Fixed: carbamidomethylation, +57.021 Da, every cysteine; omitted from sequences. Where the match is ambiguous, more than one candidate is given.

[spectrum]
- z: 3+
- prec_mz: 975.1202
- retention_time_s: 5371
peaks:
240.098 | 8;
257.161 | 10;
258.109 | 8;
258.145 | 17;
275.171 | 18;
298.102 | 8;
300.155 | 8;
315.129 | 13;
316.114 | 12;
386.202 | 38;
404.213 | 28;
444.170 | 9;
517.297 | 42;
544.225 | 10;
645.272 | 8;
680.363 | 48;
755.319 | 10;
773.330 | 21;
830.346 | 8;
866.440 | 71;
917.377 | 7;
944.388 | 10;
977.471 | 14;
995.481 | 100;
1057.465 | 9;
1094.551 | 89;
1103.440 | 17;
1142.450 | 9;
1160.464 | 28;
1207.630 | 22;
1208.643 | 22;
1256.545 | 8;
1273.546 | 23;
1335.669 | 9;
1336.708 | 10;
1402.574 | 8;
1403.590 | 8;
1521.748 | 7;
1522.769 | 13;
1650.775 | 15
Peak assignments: 275.171 y2 +QK, 404.213 y3 +E, 517.297 y4 +L, 680.363 y5 +Y, 866.440 y6 +W, 995.481 y7 +E, 1094.551 y8 +V, 1207.630 y9 +L, 1335.669 y10 +Q, 1521.748 y12 +GE, 1650.775 y13 +E, 300.155 b3 +VAE, 544.225 b5 +DE, 645.272 b6 +T, 773.330 b7 +Q, 830.346 b8 +G, 917.377 b9 +S, 1103.440 b11 +GE, 1160.464 b12 +G, 1273.546 b13 +I, 1402.574 b14 +E, 257.161 y2-18, 258.145 y2-17, 386.202 y3-18, 977.471 y7-18, 755.319 b7-18, 1142.450 b12-18, 1256.545 b13-17, 240.098 int(EQ-18), 258.109 int(EQ), 298.102 int(AED-18), 315.129 int(GEQ), 316.114 int(AED), 444.170 int(EGEQ), 1208.643 y9 isotope
Call: VAEDETQGSGEGIEGEQLVEWYLEQK (prob. 99%)
Calculated monoisotopic mass: 2922.3407 Da; Mass error: -0.7 ppm; Bonds covered: 19 of 25; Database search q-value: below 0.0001; Source protein: DNA replication licensing factor MCM6 (SMACR_07160, A0A8S8ZTQ8); Species: Sordaria macrospora; Neutral mass: 2922.339 Da

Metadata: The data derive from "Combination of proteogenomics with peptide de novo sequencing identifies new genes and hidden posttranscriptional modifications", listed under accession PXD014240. Sampled organism(s): Sordaria macrospora. Recorded for this sample: strain: R19027 (wild type); genotype: wild type; genome: PRJNA391581; material: mycelium; time: 7 days; medium: BMM liquid medium; method: trypsin digestion, pH 8. Protease for the digest: trypsin.